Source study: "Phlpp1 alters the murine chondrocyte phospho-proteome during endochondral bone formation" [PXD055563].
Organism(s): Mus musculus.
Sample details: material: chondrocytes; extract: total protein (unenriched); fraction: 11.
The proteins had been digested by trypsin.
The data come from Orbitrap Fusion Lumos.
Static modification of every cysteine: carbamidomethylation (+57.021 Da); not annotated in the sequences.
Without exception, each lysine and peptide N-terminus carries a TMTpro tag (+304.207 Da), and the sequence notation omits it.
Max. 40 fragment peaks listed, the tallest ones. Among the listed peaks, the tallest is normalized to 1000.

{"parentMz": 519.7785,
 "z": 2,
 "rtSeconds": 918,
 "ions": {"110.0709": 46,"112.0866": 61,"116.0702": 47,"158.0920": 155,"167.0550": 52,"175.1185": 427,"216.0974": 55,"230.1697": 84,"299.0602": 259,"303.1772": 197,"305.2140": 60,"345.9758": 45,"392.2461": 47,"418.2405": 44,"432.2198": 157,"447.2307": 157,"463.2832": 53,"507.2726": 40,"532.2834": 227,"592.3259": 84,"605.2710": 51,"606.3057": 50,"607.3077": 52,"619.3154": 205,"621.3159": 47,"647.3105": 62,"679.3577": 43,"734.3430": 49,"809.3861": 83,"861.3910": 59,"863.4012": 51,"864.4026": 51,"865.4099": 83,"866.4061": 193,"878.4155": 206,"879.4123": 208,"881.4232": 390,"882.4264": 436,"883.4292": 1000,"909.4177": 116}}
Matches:
- SAESQGR (confidence 0.95)
Mods: only the fixed ones | Formula: C35[13C]7H72N12[15N]2O16 | Mass error: -0.2 ppm | Matched intensity: 20% | Backbone bonds with an ion: 5 of 6 | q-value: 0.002 | Neutral mass: 1037.542 Da | Residues the ladder does not order: Q5-G6
Identified fragments:
| m/z | ion |
|---|---|
| 112.09 | R-NH3 immonium |
| 158.09 | y_1-NH3 |
| 175.12 | y_1 |
| 305.21 | cleaved tag |
| 392.25 | b_1 |
| 447.23 | y_4 |
| 463.28 | b_2 |
| 592.33 | b_3 |
| 647.31 | y_6 |
| 679.36 | b_4 |